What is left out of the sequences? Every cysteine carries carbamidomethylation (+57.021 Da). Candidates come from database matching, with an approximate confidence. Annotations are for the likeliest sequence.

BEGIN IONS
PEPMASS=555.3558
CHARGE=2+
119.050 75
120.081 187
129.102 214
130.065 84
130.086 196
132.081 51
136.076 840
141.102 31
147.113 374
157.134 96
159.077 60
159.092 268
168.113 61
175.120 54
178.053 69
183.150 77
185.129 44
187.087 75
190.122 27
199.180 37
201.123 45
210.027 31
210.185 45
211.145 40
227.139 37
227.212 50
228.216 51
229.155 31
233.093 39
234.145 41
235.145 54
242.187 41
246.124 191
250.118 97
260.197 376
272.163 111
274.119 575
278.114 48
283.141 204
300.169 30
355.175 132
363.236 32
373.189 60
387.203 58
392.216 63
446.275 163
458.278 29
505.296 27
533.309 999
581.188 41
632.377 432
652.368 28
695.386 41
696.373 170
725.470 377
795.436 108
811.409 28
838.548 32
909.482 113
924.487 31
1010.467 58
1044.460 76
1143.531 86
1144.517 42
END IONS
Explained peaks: {"y1": 175.12, "y6": 725.47, "y6^2": 363.24, "y7": 838.55, "b2": 159.08, "b3": 272.16}
Interpretation: SALLPLVLQR
Probability correct: 90%
Chemical formula: C51H92N14O13
Calculated mass: 1108.6968 Da
Precursor error: +0.2 ppm
Share of listed intensity explained: 8%
Bond coverage: 4 of 9
Stretches of unproven order: S1-A2, P5-Q9

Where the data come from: Protease for the digest: trypsin. These are deconvoluted peaks, so an ion of higher charge, the precursor included, can appear at its 1+ m/z.